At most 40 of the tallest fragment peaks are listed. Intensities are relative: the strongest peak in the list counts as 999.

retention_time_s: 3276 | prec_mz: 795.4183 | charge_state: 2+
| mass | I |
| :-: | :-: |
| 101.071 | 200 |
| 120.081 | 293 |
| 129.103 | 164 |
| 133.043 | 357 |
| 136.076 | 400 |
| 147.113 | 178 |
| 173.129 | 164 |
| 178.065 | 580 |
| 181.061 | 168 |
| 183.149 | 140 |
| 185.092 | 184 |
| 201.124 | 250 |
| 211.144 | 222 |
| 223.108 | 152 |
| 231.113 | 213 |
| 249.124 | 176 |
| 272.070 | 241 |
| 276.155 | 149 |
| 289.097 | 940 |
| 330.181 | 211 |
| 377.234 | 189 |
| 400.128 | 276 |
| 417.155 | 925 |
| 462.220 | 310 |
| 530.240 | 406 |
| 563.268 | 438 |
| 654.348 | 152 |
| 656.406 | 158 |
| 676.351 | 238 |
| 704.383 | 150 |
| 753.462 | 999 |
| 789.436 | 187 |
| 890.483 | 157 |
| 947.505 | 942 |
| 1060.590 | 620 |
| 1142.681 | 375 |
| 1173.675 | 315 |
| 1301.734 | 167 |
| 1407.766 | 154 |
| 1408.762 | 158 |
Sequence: C(cam)QQLLGTLLTGEEK
Est. probability: 0.99
Lower-ranked matches: none in contention
Monoisotopic mass: 1588.8131 Da; Error: +5.7 ppm; Intensity explained: 57%; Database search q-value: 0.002; Precursor neutral mass: 1588.822 Da; Termini: one end was not made by the enzyme; Residues whose order the peaks leave open: C1-Q2, G11-E12
Ion assignments:
947.505: y(9)
289.097: b(2)
417.155: b(3)
1060.590: y(10)
563.268: y(5)
530.240: b(4)
133.043: a(1)
1173.675: y(11)
462.220: y(4)
400.128: b(3)-NH3
272.070: b(2)-NH3
676.351: y(6)
101.071: Q immonium
789.436: y(7)
147.113: y(1)
1301.734: y(12)
129.103: y(1)-H2O
890.483: y(8)
276.155: y(2)

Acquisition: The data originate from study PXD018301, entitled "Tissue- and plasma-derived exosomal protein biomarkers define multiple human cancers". Species in the dataset: Homo sapiens and Mus musculus. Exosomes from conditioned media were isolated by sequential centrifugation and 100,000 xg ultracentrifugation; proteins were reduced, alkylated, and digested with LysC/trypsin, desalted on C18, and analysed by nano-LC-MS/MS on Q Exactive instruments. Sample conditions: strain: AsPC-1 (pancreatic cancer cell line); material: exosomes from cell culture supernatant; extract: sequential ultracentrifugation, tryptic digest. Digestion protease: trypsin. Spectra were acquired by HCD fragmentation.